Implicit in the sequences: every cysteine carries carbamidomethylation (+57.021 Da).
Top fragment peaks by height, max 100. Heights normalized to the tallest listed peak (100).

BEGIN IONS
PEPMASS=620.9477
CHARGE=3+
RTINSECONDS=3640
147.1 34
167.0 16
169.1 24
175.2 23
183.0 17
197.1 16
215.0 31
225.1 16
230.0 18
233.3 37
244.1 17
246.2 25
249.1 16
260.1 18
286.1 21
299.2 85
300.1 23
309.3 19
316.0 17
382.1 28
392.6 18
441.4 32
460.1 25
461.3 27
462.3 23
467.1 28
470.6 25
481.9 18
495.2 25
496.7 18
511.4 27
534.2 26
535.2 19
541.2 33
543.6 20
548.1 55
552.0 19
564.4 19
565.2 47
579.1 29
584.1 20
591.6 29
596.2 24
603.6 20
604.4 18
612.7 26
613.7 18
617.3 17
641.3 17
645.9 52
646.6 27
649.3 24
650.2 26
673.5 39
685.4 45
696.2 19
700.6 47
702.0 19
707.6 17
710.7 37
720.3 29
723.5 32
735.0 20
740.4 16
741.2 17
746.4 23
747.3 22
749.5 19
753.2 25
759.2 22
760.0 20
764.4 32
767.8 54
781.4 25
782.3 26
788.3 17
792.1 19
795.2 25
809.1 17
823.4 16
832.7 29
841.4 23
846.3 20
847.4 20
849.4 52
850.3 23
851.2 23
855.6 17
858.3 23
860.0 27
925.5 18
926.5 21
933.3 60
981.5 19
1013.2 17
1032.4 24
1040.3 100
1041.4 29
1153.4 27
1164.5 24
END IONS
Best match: YYDEHIDEFTSSQVK
Confidence: confident, 99%
Other candidates: -
Modifications: none
Elemental formula: C83H117N19O30
Theoretical neutral mass: 1859.8214 Da
Bonds covered: 12 of 14
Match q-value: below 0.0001
Source protein: PPIC-type PPIASE domain protein (HMPREF0389_00275, D6GRR9)
Peak assignments:
mz,ion
147.1,y1
246.2,y2
299.2,a2
461.3,y4
548.1,y5
645.9,y11(2+)
649.3,y6
700.6,b11(2+)
710.7,y12(2+)
767.8,y13(2+)
849.4,y14(2+)
925.5,y8
1040.3,y9
1041.4,y9 isotope
1153.4,y10

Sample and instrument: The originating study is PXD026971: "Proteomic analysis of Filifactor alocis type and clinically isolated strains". The sample comes from Filifactor alocis. The sample: material: cells; medium: fastidious anaerobe agar; time: 3 days; extract: tryptic digest (PreOmics iST). Proteolysis was carried out with trypsin. Fragmentation by HCD; spectra measured on Orbitrap Fusion. Fragment tolerance: 0.5 m/z.